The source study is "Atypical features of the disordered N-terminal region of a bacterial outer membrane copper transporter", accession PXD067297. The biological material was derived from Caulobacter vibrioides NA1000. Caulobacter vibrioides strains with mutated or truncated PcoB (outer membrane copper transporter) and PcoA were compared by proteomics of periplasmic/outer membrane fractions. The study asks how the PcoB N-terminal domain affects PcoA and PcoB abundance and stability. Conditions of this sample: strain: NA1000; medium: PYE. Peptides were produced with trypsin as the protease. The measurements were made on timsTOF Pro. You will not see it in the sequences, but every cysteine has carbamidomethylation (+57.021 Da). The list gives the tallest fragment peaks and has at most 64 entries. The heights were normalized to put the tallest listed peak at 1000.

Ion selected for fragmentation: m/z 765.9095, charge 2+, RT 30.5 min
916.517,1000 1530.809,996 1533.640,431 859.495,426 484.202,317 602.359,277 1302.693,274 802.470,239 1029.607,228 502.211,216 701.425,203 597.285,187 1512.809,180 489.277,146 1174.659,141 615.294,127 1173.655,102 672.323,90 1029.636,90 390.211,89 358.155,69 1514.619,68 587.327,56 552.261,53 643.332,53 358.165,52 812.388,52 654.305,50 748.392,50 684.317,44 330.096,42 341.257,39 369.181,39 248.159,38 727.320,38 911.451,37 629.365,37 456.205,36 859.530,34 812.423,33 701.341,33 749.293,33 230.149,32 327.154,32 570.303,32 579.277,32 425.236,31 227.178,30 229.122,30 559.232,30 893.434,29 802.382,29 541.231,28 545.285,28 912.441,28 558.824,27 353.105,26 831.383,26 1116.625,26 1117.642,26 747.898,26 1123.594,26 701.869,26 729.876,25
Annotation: 390.211 (y3+ +NTR), 489.277 (y4+ +V), 602.359 (y5+ +I), 701.425 (y6+ +V), 802.470 (y7+ +T), 859.495 (y8+ +G), 916.517 (y9+ +G), 1029.607 (y10+ +I), 1116.625 (y11+ +S), 558.824 (y11++), 1173.655 (y12+ +G), 587.327 (y12++), 1302.693 (y13+ +E), 229.122 (b2+ +ID), 358.165 (b3+ +E), 502.211 (b5+ +GS), 615.294 (b6+ +I), 672.323 (b7+ +G), 643.332 (y13-NH3++), 484.202 (b5-H2O+), 597.285 (b6-H2O+), 654.305 (b7-H2O+), 812.388 (b9-H2O+), 911.451 (b10-H2O+), 1123.594 (b12-H2O+), 1530.809 (parent+), 1174.659 (y12+ M+1)
Peptide matches:
- IDEGSIGGTVIVNTR | near certain
Mods: none
Calculated monoisotopic mass: 1529.8049 Da
Explained intensity: 74%
Cleavages seen: 11 of 14
Stretches of unproven order: I1-D2, N13-R15